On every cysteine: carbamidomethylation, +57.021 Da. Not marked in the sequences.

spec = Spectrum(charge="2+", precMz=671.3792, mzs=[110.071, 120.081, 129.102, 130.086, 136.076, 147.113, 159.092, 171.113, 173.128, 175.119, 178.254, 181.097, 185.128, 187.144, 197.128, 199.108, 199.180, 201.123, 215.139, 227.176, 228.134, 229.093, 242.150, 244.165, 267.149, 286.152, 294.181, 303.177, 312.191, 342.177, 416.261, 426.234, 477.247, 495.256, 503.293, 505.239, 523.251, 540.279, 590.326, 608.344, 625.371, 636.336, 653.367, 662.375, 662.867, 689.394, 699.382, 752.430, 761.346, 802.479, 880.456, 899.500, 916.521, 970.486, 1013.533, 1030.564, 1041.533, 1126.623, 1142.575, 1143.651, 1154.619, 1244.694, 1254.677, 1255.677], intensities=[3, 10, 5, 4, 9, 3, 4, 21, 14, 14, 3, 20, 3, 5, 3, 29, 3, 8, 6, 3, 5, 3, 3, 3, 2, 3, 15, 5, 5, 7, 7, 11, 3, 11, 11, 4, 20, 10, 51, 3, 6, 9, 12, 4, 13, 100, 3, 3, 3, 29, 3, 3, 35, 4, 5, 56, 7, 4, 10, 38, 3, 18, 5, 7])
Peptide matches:
1) PTLNNIVSSLQR (0.99)
Precursor error: +2.0 ppm
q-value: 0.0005
Specificity: one end was not made by the enzyme
What each peak is: 171.113 -> a2, 173.128 -> SL-CO internal, 175.119 -> y1, 181.097 -> b2-H2O, 187.144 -> TL-CO internal, 197.128 -> TL-H2O internal, 199.108 -> b2, 201.123 -> SL internal, 215.139 -> TL internal, 228.134 -> LN internal, 229.093 -> NN internal, 242.150 -> LQ internal, 286.152 -> y2-NH3, 294.181 -> b3-H2O, 303.177 -> y2, 312.191 -> b3, 342.177 -> LNN internal, 416.261 -> y3, 426.234 -> b4, 503.293 -> y4, 523.251 -> b5-NH3, 540.279 -> b5, 590.326 -> y5, 625.371 -> a6, 636.336 -> b6-NH3, 653.367 -> b6, 662.375 -> p-H2O 2+, 662.867 -> p-NH3 2+, 689.394 -> y6, 752.430 -> b7, 802.479 -> y7, 899.500 -> y8-NH3, 916.521 -> y8, 1013.533 -> y9-NH3, 1030.564 -> y9, 1126.623 -> y10-NH3, 1143.651 -> y10, 1244.694 -> y11

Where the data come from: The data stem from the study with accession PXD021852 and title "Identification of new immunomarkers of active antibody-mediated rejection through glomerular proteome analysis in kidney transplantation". The analysed material came from Homo sapiens. Experimental condition: material: laser-microdissected glomeruli from FFPE kidney allograft biopsy. Digestion was done with trypsin. Source instrument: Orbitrap Fusion Lumos.